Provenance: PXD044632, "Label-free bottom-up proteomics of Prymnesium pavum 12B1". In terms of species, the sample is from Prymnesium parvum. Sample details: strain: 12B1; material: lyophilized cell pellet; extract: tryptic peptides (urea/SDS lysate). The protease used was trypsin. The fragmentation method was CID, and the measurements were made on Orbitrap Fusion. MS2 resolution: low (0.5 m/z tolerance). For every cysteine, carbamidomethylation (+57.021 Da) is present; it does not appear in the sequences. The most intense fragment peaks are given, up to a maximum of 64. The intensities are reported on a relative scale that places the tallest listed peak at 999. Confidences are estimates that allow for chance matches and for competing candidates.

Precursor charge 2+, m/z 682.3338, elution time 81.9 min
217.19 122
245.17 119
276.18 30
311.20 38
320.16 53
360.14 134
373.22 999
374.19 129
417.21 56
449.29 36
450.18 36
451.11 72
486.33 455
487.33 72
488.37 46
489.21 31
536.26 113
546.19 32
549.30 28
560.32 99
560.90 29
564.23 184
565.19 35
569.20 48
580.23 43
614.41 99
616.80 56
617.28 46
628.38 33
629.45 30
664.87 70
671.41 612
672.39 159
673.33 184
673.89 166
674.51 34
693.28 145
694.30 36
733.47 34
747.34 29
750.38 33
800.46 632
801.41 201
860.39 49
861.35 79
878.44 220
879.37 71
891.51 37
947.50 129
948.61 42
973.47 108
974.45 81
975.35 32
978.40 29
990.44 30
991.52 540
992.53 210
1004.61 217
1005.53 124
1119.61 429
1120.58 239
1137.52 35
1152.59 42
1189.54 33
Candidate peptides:
1) MLDGFEGQLPTR - firm
Theoretical neutral mass: 1362.6602 Da
Error: -5.2 ppm
Explained intensity: 86%
From protein: Aconitate hydratase B (AB1Y20_016560, A0AB34IB11)
Annotated peaks:
* 217.19 = a2
* 245.17 = b2
* 276.18 = y2
* 360.14 = b3
* 373.22 = y3
* 374.19 = y3 iso1
* 417.21 = b4
* 486.33 = y4
* 487.33 = y4 iso1
* 536.26 = a5
* 546.19 = b5-18
* 560.32 = y10^2
* 564.23 = b5
* 565.19 = b5 iso1
* 614.41 = y5
* 616.80 = y11^2
* 671.41 = y6
* 672.39 = y6 iso1
* 673.33 = parent-18^2
* 693.28 = b6
* 694.30 = b6 iso1
* 750.38 = b7
* 800.46 = y7
* 801.41 = y7 iso1
* 860.39 = b8-18
* 861.35 = b8-17
* 878.44 = b8
* 879.37 = b8 iso1
* 947.50 = y8
* 948.61 = y8 iso1
* 973.47 = b9-18
* 991.52 = b9
* 992.53 = b9 iso1
* 1004.61 = y9
* 1005.53 = y9 iso1
* 1119.61 = y10
* 1120.58 = y10 iso1
* 1189.54 = b11